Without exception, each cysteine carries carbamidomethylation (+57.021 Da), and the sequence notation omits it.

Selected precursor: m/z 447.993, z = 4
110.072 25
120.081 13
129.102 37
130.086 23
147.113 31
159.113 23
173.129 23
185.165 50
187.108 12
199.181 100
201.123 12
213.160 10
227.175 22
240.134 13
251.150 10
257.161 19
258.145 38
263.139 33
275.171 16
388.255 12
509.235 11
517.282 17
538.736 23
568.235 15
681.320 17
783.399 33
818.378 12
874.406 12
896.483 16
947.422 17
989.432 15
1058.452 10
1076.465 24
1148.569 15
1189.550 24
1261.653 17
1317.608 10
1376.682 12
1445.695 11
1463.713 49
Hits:
1) IIVSDLDHLHEEIQK, probability 0.99
Modified residues: none
Chemical formula: C79H129N21O26
Calculated mass: 1787.9418 Da
Measured neutral mass: 1787.943 Da
Stretches of unproven order: D7-H8, H10-E12
Ion assignments:
- 110.072: Imm-H
- 129.102: y1-H2O
- 130.086: y1-NH3
- 147.113: y1
- 159.113: VS-CO internal
- 185.165: IV-CO internal
- 187.108: VS internal
- 199.181: a2
- 213.160: IV internal
- 227.175: b2
- 251.150: HL internal
- 257.161: y2-H2O
- 258.145: y2-NH3
- 275.171: y2
- 388.255: y3
- 509.235: LHEE internal
- 783.399: y6
- 896.483: y7
- 1148.569: y9
- 1261.653: y10
- 1376.682: y11
- 1445.695: y12-H2O
- 1463.713: y12

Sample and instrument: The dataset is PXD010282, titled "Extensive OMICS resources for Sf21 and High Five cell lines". The study covers Spodoptera frugiperda and Trichoplusia ni. The sample: strain: Sf21; material: cells; extract: tryptic peptides, high pH reversed-phase prefractionated; method: MaxQuant Andromeda peak list, HCD FTMS. The proteins were cleaved with trypsin. Processing: isotope clusters collapsed and converted to charge 1; other peaks left as measured.